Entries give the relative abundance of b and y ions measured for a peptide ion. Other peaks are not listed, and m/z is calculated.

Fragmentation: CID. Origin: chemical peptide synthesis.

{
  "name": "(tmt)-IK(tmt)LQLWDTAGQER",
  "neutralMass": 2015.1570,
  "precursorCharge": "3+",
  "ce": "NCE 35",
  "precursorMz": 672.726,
  "productMz": [304.162, 343.254, 350.760, 407.302, 471.331, 489.242, 527.873, 560.279, 602.291, 620.913, 658.833, 661.326, 678.426, 700.512, 728.950, 764.469, 776.353, 792.979, 813.596, 837.462, 857.009, 921.530, 941.655, 962.433, 1054.739, 1075.517, 1203.575, 1240.818, 1316.659],
  "relInt": [1, 8, 11, 17, 100, 11, 70, 9, 1, 29, 19, 79, 31, 3, 19, 21, 24, 12, 4, 25, 13, 27, 6, 32, 3, 14, 3, 2, 3],
  "ion": ["y2", "b1", "b2++", "b3++", "b4++", "y4", "b5++", "y5", "y10++", "b6++", "y11++", "y6", "b7++", "b2", "b8++", "b9++", "y7", "b10++", "b3", "y12++", "b11++", "b12++", "b4", "y8", "b5", "y9", "y10", "b6", "y11"]
}

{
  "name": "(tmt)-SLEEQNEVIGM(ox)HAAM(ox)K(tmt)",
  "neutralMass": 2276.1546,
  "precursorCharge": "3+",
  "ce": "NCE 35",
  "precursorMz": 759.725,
  "productMz": [376.276, 401.726, 503.754, 523.311, 559.329, 560.296, 594.348, 665.385, 688.371, 802.444, 806.896, 816.430, 842.414, 877.933, 930.473, 951.450, 1006.501, 1059.516, 1158.584, 1271.668, 1328.690],
  "relInt": [33, 33, 33, 17, 33, 33, 67, 83, 33, 33, 67, 50, 100, 33, 17, 33, 33, 67, 67, 50, 17],
  "ion": ["y1", "y5++", "y7++", "y2", "b3", "y8++", "y3", "y4", "b4", "y5", "b12++", "b5", "b13++", "b14++", "b6", "b15++", "y7", "b7", "b8", "b9", "b10"]
}

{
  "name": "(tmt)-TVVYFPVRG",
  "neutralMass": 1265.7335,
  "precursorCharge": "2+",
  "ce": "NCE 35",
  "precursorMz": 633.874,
  "productMz": [232.140, 288.169, 331.218, 369.700, 419.235, 428.262, 430.286, 529.355, 575.330, 596.358, 692.418, 738.393, 837.462, 839.486, 936.539, 1035.608],
  "relInt": [3, 4, 34, 2, 1, 21, 42, 45, 27, 54, 60, 47, 53, 100, 44, 11],
  "ion": ["y2", "y5++", "b1", "y6++", "y7++", "y4", "b2", "b3", "y5", "b8++", "b4", "y6", "y7", "b5", "b6", "b7"]
}

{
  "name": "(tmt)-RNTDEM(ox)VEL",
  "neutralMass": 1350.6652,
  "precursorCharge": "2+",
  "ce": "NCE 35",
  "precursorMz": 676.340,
  "productMz": [261.145, 358.698, 360.213, 386.271, 423.219, 496.737, 500.314, 507.248, 546.271, 601.362, 610.793, 636.291, 716.389, 845.431, 992.467, 1091.535],
  "relInt": [2, 15, 1, 2, 11, 19, 5, 1, 20, 12, 100, 20, 36, 5, 3, 4],
  "ion": ["y2", "b4++", "y3", "b1", "b5++", "b6++", "b2", "y4", "b7++", "b3", "b8++", "y5", "b4", "b5", "b6", "b7"]
}

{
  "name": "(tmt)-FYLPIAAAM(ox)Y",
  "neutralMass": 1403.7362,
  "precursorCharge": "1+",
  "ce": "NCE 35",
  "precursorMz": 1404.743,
  "productMz": [540.302, 542.228, 653.386, 655.312, 750.439, 752.365, 863.523, 865.449, 934.560, 1005.597, 1028.512, 1076.634, 1223.670],
  "relInt": [47, 6, 100, 6, 11, 32, 49, 11, 51, 58, 4, 47, 19],
  "ion": ["b2", "y5", "b3", "y6", "b4", "y7", "b5", "y8", "b6", "b7", "y9", "b8", "b9"]
}

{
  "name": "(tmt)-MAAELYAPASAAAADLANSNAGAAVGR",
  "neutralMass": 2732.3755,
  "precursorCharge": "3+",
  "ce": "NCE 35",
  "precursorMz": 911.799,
  "productMz": [301.174, 331.209, 358.196, 361.211, 401.712, 402.246, 432.248, 458.733, 473.283, 503.285, 530.305, 550.794, 601.342, 608.307, 632.328, 643.826, 679.345, 714.863, 715.385, 745.412, 750.382, 793.898, 802.417, 829.416, 877.943, 916.460, 979.512, 987.497, 994.993, 1051.535, 1076.565, 1100.581, 1116.056, 1147.602, 1151.575, 1187.093, 1215.608, 1234.634, 1286.645, 1305.671, 1357.682, 1376.708, 1428.719, 1447.745, 1518.782, 1633.809, 1746.893, 1817.931],
  "relInt": [3, 14, 2, 3, 2, 20, 3, 5, 37, 17, 27, 2, 20, 7, 17, 10, 7, 10, 27, 46, 17, 7, 32, 20, 8, 17, 100, 27, 10, 10, 7, 8, 12, 12, 5, 8, 14, 12, 7, 7, 3, 12, 3, 8, 10, 3, 2, 3],
  "ion": ["y7++", "y3", "y8++", "b1", "y9++", "y4", "b2", "y10++", "y5", "b3", "y6", "y12++", "y7", "y13++", "b4", "y14++", "y15++", "y16++", "y8", "b5", "y17++", "y18++", "y9", "y19++", "y20++", "y10", "b7", "y11", "y22++", "y23++", "b8", "y12", "y24++", "b9", "y25++", "y26++", "y13", "b10", "y14", "b11", "y15", "b12", "y16", "b13", "b14", "b15", "b16", "b17"]
}

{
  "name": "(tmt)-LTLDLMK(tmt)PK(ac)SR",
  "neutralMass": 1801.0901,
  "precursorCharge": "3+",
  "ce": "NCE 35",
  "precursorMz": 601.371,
  "productMz": [343.254, 443.787, 444.302, 509.307, 529.309, 557.386, 565.849, 623.363, 637.401, 672.413, 679.905, 730.429, 770.980, 785.497, 814.497, 886.567, 916.538],
  "relInt": [4, 2, 4, 2, 11, 5, 100, 8, 29, 45, 3, 13, 4, 3, 9, 2, 2],
  "ion": ["b1", "y5++", "b2", "y6++", "y4", "b3", "y7++", "y8++", "b7++", "b4", "y9++", "y10++", "b9++", "b5", "b10++", "y5", "b6"]
}

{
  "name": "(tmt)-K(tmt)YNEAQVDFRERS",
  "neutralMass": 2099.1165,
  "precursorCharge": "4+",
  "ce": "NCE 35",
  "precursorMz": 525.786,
  "productMz": [262.151, 347.685, 391.194, 432.771, 497.292, 532.811, 554.281, 596.840, 613.665, 646.374, 703.888],
  "relInt": [1, 83, 1, 2, 6, 2, 2, 7, 1, 2, 100],
  "ion": ["y2", "y5++", "y3", "b3++", "b4++", "b5++", "y9++", "b6++", "b11+++", "b7++", "b8++"]
}